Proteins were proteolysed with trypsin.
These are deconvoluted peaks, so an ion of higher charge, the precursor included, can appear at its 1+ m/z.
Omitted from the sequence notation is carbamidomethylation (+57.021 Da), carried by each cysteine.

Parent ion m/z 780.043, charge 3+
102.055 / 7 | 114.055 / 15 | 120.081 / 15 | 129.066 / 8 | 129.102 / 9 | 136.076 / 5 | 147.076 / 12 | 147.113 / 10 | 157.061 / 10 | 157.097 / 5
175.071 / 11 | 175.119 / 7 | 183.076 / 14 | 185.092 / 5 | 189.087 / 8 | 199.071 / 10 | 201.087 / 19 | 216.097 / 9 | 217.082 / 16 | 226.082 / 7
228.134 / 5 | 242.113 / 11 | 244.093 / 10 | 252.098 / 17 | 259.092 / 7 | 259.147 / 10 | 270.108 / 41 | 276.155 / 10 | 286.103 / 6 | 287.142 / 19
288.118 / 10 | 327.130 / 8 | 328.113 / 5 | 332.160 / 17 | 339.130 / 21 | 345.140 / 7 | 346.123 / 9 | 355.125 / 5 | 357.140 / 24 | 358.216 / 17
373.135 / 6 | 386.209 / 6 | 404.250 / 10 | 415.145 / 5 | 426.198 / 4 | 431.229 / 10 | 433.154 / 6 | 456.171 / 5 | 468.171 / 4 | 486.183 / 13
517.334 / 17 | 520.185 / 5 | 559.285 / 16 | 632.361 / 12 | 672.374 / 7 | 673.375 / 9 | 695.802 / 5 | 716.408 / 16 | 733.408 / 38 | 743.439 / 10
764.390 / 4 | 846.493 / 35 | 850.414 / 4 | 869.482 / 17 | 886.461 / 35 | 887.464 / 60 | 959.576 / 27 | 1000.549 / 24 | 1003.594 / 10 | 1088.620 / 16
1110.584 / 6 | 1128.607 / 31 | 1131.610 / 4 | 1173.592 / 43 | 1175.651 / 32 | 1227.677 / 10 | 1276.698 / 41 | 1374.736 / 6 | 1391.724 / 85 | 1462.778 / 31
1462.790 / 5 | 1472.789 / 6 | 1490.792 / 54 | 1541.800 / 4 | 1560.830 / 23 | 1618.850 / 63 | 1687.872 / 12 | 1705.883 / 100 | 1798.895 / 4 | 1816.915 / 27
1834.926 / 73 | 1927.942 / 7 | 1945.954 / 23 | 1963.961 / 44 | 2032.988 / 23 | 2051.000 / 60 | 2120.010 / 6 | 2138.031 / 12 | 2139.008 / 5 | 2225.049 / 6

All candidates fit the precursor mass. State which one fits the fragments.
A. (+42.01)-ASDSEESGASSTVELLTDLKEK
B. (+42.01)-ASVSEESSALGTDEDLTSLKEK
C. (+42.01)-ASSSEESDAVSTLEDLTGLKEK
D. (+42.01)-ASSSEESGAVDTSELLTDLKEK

Option D, (+42.01)-ASSSEESGAVDTSELLTDLKEK. The b and y ions that match come to 14 for A, 8 for B, 14 for C and 23 for D.

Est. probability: 0.90
Peaks accounted for: 102.06 is imm E, 114.06 is b1+, 129.07 is int(GA), 129.10 is y1-H2O+, 147.08 is int(SS-CO), 147.11 is y1+, 157.06 is int(SS-H2O), 175.07 is int(SS), 183.08 is b2-H2O+, 189.09 is int(TS), 199.07 is int(SE-H2O), 201.09 is b2+, 216.10 is int(SGA), 217.08 is int(SE), 228.13 is int(GAV), 259.09 is int(EE), 270.11 is b3-H2O+, 276.16 is y2+, 288.12 is b3+, 328.11 is int(SEE-H2O), 345.14 is int(ESGA), 346.12 is int(SEE), 357.14 is b4-H2O+, 404.25 is y3+, 433.15 is int(SSEE), 486.18 is b5-H2O+, 517.33 is y4+, 632.36 is y5+, 733.41 is y6+, 846.49 is y7+, 959.58 is y8+, 1088.62 is y9+, 1175.65 is y10+, 1276.70 is y11+, 1391.72 is y12+, 1472.79 is y13-H2O+, 1490.79 is y13+, 1618.85 is y15+, 1687.87 is y16-H2O+, 1705.88 is y16+, 1816.92 is y17-H2O+, 1834.93 is y17+, 1945.95 is y18-H2O+, 1963.96 is y18+, 2032.99 is y19-H2O+, 2051.00 is y19+, 2120.01 is y20-H2O+, 2138.03 is y20+, 2225.05 is y21+